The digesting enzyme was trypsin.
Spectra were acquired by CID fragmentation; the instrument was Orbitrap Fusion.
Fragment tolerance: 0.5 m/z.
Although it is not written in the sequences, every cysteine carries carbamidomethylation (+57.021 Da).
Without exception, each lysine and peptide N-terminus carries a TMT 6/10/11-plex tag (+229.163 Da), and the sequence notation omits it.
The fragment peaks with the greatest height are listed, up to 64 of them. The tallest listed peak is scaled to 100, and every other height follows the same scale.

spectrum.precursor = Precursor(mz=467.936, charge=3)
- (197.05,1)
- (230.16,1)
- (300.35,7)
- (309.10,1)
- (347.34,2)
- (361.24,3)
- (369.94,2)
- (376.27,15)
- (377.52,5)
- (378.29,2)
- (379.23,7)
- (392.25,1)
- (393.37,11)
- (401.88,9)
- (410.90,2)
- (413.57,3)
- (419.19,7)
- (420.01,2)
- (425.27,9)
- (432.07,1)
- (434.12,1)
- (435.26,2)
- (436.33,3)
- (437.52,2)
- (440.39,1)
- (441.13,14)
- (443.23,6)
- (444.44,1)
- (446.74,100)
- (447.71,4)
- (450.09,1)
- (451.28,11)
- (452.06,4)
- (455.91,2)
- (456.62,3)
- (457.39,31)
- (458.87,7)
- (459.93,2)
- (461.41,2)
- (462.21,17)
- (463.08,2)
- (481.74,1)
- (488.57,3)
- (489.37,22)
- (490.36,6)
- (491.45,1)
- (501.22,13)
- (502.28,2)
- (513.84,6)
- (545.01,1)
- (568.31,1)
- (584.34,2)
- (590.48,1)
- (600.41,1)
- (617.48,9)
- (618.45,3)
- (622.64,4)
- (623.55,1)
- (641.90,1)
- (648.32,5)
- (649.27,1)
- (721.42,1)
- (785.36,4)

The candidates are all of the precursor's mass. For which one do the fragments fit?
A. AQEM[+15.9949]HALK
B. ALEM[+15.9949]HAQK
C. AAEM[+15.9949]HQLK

C fits best.

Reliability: secure
Fragment matches:
376.27 → y1
393.37 → b5^2
451.28 → y5^2
457.39 → b6^2
462.21 → prec-18^3
489.37 → y2
490.36 → y2+i
501.22 → b3
502.28 → b3+i
513.84 → b7^2
617.48 → y3
618.45 → y3+i
648.32 → b4
649.27 → b4+i
785.36 → b5